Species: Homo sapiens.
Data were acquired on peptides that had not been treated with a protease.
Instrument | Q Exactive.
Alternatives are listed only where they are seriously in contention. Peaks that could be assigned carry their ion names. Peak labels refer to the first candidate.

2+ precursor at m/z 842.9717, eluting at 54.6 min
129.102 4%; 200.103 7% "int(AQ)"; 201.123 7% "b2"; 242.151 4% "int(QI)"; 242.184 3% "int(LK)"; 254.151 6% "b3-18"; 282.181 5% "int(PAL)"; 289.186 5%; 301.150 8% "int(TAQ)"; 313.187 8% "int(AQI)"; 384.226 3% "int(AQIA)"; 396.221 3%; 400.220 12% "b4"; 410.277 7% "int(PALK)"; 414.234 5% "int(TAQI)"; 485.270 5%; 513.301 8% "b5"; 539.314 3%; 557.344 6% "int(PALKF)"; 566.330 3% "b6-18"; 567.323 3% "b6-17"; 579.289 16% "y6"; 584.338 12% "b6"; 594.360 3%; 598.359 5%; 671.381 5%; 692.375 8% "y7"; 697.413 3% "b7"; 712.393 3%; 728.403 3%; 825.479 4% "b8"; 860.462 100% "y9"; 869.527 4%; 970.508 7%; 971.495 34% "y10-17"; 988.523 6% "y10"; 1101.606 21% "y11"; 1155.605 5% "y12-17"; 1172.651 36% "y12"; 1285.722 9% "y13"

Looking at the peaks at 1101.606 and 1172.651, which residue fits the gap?
The step is 71.045; alanine (A) has residue mass 71.037 and matches it.

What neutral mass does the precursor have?
1683.929 Da, found by subtracting 1.00728 from the m/z and multiplying the difference by 2.

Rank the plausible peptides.
VTAQIALQPALKFNGGG
Confidence: high, 99%

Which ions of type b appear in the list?
b2, b4, b5, b6, b7 and b8.

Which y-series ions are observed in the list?
y6, y7, y9, y10, y11, y12 and y13.